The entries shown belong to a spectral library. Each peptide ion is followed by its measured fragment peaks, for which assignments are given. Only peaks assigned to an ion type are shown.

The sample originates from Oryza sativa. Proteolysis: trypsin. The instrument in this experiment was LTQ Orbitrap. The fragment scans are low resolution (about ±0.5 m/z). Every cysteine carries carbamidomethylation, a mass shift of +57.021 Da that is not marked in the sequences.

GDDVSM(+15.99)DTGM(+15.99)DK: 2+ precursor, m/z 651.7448
Ion at 262.21, int. 2 <y2>
Ion at 288.13, int. 9 <b3>
Ion at 358.97, int. 11 <a4>
Ion at 387.03, int. 9 <b4>
Ion at 409.30, int. 3 <y3>
Ion at 458.81, int. 2 <y8++>
Ion at 466.22, int. 10 <y4>
Ion at 467.14, int. 2 <y4 13C>
Ion at 474.07, int. 3 <b5>
Ion at 508.22, int. 5 <y9++>
Ion at 565.58, int. 11 <y10++>
Ion at 567.20, int. 14 <y5>
Ion at 603.10, int. 7 <b6-H2O>
Ion at 604.08, int. 2 <b6-H2O 13C>
Ion at 621.25, int. 9 <b6>
Ion at 642.69, int. 16 <precursor-H2O++>
Ion at 682.26, int. 25 <y6>
Ion at 736.04, int. 6 <b7>
Ion at 819.35, int. 3 <b8-H2O>
Ion at 829.24, int. 21 <y7>
Ion at 837.14, int. 8 <b8>
Ion at 898.21, int. 6 <y8-H2O>
Ion at 916.31, int. 100 <y8>
Ion at 917.34, int. 10 <y8 13C>
Ion at 1015.48, int. 5 <y9>
Ion at 1023.24, int. 5 <b10-H2O>
Reliability: very strong, 99%

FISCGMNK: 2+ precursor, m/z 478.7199
Ion at 233.17, int. 19 <a2>
Ion at 261.07, int. 15 <y2 or b2>
Ion at 348.05, int. 3 <b3>
Ion at 449.31, int. 3 <y4>
Ion at 469.89, int. 21 <precursor-H2O++>
Ion at 609.29, int. 4 <y5>
Ion at 696.28, int. 100 <y6>
Ion at 697.38, int. 7 <y6 13C>
Ion at 809.28, int. 3 <y7>
Reliability: very strong, 99%

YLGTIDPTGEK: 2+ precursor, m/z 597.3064
Ion at 249.23, int. 14 <a2>
Ion at 277.13, int. 13 <b2>
Ion at 435.28, int. 3 <b4>
Ion at 520.41, int. 3 <a5>
Ion at 531.40, int. 23 <y5>
Ion at 588.31, int. 96 <precursor-H2O++>
Ion at 646.33, int. 20 <y6>
Ion at 663.30, int. 3 <b6>
Ion at 759.39, int. 20 <y7>
Ion at 860.43, int. 7 <y8>
Ion at 899.43, int. 7 <y9-H2O>
Ion at 900.63, int. 2 <y9-H2O 13C>
Ion at 917.35, int. 100 <y9>
Ion at 918.49, int. 14 <b9>
Reliability: very strong, 99%

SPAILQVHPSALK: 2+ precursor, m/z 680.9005
Ion at 238.19, int. 11 <b3-H2O>
Ion at 256.18, int. 26 <b3>
Ion at 341.27, int. 19 <a4>
Ion at 351.22, int. 7 <b4-H2O>
Ion at 369.13, int. 31 <b4>
Ion at 418.37, int. 12 <y4>
Ion at 464.36, int. 12 <b5-H2O>
Ion at 482.30, int. 22 <b5>
Ion at 496.84, int. 6 <y9++>
Ion at 515.35, int. 100 <y5>
Ion at 516.31, int. 13 <y5 13C>
Ion at 553.54, int. 27 <y10++>
Ion at 589.16, int. 21 <y11++>
Ion at 610.39, int. 18 <b6>
Ion at 634.33, int. 12 <y6-H2O>
Ion at 637.42, int. 9 <y12++>
Ion at 652.45, int. 95 <y6>
Ion at 653.44, int. 21 <y6 13C>
Ion at 691.35, int. 8 <b7-H2O>
Ion at 709.32, int. 38 <b7>
Ion at 710.45, int. 16 <b7 13C>
Ion at 751.45, int. 56 <y7>
Ion at 752.50, int. 16 <y7 13C>
Ion at 828.54, int. 8 <b8-H2O>
Ion at 846.47, int. 91 <b8>
Ion at 847.56, int. 21 <b8 13C>
Ion at 861.47, int. 9 <y8-H2O>
Ion at 862.51, int. 23 <y8-NH3>
Ion at 863.55, int. 7 <y8-NH3 13C>
Ion at 879.51, int. 69 <y8>
Ion at 880.52, int. 14 <y8 13C>
Ion at 992.52, int. 100 <y9>
Ion at 993.54, int. 34 <y9 13C>
Ion at 1101.58, int. 10 <b11>
Ion at 1214.79, int. 22 <b12>
Ion at 1215.75, int. 7 <b12 13C>
Reliability: very strong, 99%

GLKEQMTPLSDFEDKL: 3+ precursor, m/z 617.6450
Ion at 357.28, int. 4 <y3-H2O>
Ion at 394.75, int. 19 <b7++>
Ion at 490.86, int. 9 <b9-H2O++>
Ion at 499.83, int. 5 <b9++>
Ion at 523.41, int. 8 <y9-H2O++>
Ion at 532.41, int. 69 <y9++>
Ion at 543.27, int. 4 <b10++>
Ion at 582.93, int. 21 <y10++>
Ion at 687.43, int. 12 <b6>
Ion at 712.41, int. 7 <y12++>
Ion at 748.32, int. 15 <y6-H2O>
Ion at 766.48, int. 8 <y6>
Ion at 770.30, int. 12 <b7-H2O>
Ion at 788.36, int. 46 <b7>
Ion at 796.26, int. 15 <b14++>
Ion at 840.98, int. 9 <y14++>
Ion at 853.48, int. 23 <y7>
Ion at 860.68, int. 100 <b15++>
Ion at 1063.48, int. 42 <y9>
Ion at 1064.55, int. 8 <y9 13C>
Reliability: very strong, 99%